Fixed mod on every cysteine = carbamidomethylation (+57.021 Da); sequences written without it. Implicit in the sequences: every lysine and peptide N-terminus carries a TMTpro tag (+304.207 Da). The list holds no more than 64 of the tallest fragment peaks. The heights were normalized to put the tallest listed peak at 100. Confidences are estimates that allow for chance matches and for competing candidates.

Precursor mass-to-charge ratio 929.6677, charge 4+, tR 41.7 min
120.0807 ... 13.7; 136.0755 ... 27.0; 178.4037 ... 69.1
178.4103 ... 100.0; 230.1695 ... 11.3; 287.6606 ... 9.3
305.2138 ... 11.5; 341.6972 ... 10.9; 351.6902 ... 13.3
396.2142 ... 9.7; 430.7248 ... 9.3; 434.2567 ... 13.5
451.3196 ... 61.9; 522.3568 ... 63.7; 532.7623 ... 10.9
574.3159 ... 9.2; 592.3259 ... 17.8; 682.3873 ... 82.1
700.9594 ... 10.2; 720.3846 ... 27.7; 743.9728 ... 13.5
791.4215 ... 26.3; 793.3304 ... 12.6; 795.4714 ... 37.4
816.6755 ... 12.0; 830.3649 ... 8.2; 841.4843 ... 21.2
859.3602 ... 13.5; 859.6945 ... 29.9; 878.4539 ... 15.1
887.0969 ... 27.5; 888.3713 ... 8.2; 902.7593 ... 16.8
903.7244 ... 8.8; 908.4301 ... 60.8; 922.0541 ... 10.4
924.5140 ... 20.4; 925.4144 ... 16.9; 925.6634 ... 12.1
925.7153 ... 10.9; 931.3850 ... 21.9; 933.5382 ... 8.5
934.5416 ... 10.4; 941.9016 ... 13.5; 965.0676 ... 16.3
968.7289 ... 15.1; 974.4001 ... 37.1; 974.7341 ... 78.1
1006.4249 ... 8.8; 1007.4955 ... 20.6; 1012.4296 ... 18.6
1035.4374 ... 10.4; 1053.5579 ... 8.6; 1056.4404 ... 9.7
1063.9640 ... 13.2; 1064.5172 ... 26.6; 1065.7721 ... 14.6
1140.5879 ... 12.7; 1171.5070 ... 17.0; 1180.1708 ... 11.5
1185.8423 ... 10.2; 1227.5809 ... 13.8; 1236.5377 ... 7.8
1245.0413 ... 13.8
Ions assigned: imm F = 120.0807, imm Y = 136.0755, intact tag = 305.2138, y3^2 = 341.6972, b1 = 434.2567, y1 = 451.3196, y2 = 522.3568, b3-H2O = 574.3159, b3 = 592.3259, y3 = 682.3873, b4 = 720.3846, b5 = 791.4215, y4 = 795.4714, b6 = 878.4539, y5 = 924.5140, parent-NH3^4 = 925.4144, parent-NH3^4 iso1 = 925.6634, b7 = 1007.4955, y6 = 1053.5579, y15^2 = 1063.9640, b8 = 1064.5172, y7 = 1140.5879, y17^2 = 1171.5070, b9 = 1227.5809, y18-NH3^2 = 1236.5377, y18^2 = 1245.0413
Putative peptide: EGTQASEGYFSQSQEEEFAQSEELCAK + a calcium ion in place of two protons (+37.947 Da) (site open) (90%)
Source protein: Drebrin (DBN1, Q16643)
Protein positions: 589-615
Taxon: Homo sapiens
Neutral mass: 3714.642 Da

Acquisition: Species of origin: Homo sapiens. The enzyme used for digestion was trypsin. The mass spectrometer used was Orbitrap Fusion Lumos, with HCD as the fragmentation method.